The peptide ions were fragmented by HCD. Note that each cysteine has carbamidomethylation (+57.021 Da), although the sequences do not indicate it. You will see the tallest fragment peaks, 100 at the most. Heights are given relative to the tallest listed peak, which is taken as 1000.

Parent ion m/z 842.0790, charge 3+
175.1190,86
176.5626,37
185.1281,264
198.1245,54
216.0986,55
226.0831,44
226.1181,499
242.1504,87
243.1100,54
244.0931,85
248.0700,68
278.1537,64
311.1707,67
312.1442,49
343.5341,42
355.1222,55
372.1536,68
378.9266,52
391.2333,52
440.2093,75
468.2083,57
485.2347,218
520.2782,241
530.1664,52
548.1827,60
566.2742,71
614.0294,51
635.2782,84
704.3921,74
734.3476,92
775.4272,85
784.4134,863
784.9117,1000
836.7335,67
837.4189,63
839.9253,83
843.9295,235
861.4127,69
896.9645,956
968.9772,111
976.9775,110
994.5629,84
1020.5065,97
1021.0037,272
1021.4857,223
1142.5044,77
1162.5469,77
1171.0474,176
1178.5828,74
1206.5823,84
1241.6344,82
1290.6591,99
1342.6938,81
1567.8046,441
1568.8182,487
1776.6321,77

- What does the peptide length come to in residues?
  The peptide is 23 residues long.

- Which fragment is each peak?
  y2+ = 278.1537 | y3+ = 391.2333 | y4+ = 520.2782 | y6+ = 704.3921 | y7+ = 775.4272 | y11+ = 1241.6344 | y12+ = 1342.6938 | y14+ = 1567.8046 | y14++ = 784.4134 | y16++ = 896.9645 | y17++ = 976.9775 | y18++ = 1020.5065 | b2+ = 185.1281 | b3+ = 242.1504 | b5+ = 485.2347 | y15-NH3++ = 839.9253 | b5-NH3+ = 468.2083 | internal-PQ-CO = 198.1245 | internal-NE-CO = 216.0986 | internal-NE-H2O = 226.0831 | internal-PQ = 226.1181 | internal-AGN = 243.1100 | internal-NE = 244.0931 | internal-SC = 248.0700 | y14++ M+1 = 784.9117 | y14+ M+1 = 1568.8182

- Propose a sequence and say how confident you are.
    IAGNESCPQPQTSEHLAAIEIMK	99%

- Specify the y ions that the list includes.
  y2, y3, y4, y6, y7, y11, y12, y14, y16, y17 and y18.

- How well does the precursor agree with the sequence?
  Error in ppm: +2.1 (calculated m/z 842.0772).